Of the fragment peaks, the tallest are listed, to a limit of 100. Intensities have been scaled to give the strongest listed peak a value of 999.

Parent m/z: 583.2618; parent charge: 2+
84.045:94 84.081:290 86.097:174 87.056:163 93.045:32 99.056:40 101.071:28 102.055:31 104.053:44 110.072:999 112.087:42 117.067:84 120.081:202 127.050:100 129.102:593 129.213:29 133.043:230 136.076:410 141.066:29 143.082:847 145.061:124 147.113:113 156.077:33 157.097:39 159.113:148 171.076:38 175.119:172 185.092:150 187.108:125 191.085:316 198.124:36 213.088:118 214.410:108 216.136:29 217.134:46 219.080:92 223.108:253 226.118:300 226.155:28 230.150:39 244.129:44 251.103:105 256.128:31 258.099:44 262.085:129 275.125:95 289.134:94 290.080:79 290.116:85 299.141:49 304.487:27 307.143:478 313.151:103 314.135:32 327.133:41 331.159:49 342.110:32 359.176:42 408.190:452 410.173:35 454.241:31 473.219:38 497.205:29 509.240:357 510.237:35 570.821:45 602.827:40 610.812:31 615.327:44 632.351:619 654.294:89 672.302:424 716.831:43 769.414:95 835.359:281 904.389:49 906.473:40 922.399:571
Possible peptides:
1. GSVSYYTTC(cam)K [0.99]
Modifications: carbamidomethylation on C9
Chemical formula: C50H76N12O18S
Calculated mass: 1164.5121 Da
Intensity explained: 46%
Bond coverage: 8 of 9
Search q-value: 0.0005
Taxon: Dreissena polymorpha
Precursor neutral mass: 1164.509 Da
Residues the ladder does not order: G1-S2
Annotated peaks: 129.10 (y1-H2O); 922.40 (y7); 307.14 (y2); 408.19 (y3); 672.30 (y5); 136.08 (immonium Y); 509.24 (y4); 226.12 (b3-H2O); 84.08 (immonium K-NH3); 835.36 (y6); 133.04 (immonium C(cam)); 145.06 (b2); 147.11 (y1); 313.15 (b4-H2O); 127.05 (b2-H2O); 289.13 (y2-H2O); 654.29 (y5-H2O); 290.12 (y2-NH3); 117.07 (a2); 904.39 (y7-H2O); 331.16 (b4); 244.13 (b3); 216.14 (a3)

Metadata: Sample: Dreissena polymorpha. The peptides result from digestion with trypsin. These spectra were measured on Q Exactive HF.